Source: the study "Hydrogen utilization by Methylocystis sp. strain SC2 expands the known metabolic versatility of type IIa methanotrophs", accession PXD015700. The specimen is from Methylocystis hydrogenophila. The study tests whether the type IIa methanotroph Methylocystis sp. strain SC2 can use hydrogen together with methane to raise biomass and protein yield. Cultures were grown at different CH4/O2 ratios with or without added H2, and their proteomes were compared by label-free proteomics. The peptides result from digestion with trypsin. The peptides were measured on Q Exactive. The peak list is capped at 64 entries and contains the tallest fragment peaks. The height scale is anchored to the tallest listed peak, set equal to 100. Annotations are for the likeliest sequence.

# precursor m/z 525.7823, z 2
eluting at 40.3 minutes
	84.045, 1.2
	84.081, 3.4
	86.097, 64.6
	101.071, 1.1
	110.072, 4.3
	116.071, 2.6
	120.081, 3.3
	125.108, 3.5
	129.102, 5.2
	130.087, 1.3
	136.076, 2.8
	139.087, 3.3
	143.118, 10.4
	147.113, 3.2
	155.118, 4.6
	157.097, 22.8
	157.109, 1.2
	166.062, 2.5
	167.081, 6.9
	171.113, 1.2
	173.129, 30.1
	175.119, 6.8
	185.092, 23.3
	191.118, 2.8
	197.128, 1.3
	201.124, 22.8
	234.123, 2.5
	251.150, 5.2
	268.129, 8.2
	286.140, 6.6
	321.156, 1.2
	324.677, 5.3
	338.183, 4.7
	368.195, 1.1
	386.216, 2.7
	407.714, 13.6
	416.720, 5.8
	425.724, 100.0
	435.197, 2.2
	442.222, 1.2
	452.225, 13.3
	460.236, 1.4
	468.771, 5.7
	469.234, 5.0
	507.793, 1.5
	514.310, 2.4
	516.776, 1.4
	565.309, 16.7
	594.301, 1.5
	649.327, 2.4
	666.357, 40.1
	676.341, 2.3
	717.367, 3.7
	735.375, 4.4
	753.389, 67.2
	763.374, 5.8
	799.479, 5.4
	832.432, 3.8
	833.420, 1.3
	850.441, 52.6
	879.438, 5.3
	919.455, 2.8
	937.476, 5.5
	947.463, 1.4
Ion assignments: 175.119 -> y1 +R, 338.183 -> y2 +Y, 452.225 -> y3 +N, 565.309 -> y4 +I, 666.357 -> y5 +T, 753.389 -> y6 +S, 850.441 -> y7 +P, 425.724 -> y7++, 937.476 -> y8 +S, 201.124 -> b2 +LS, 157.109 -> y1-H2O, 321.156 -> y2-NH3, 435.197 -> y3-NH3, 649.327 -> y5-NH3, 324.677 -> y5-H2O++, 735.375 -> y6-H2O, 368.195 -> y6-H2O++, 832.432 -> y7-H2O, 833.420 -> y7-NH3, 416.720 -> y7-H2O++, 919.455 -> y8-H2O, 460.236 -> y8-H2O++, 173.129 -> a2, 516.776 -> parent-H2O++, 157.097 -> internal SP-CO, 167.081 -> internal SP-H2O, 185.092 -> internal SP, 268.129 -> internal PST-H2O, 286.140 -> internal PST, 86.097 -> L/I immonium, 136.076 -> Y immonium
Possible sequences:
  LSPSTINYR - very high
Theoretical neutral mass: 1049.5506 Da
Error: -0.5 ppm
Share of listed intensity explained: 81%
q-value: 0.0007
Protein: S-methyl-5'-thioadenosine phosphorylase (mtnP, A0A3G8M640)
Residues: 61-69
Neutral mass: 1049.550 Da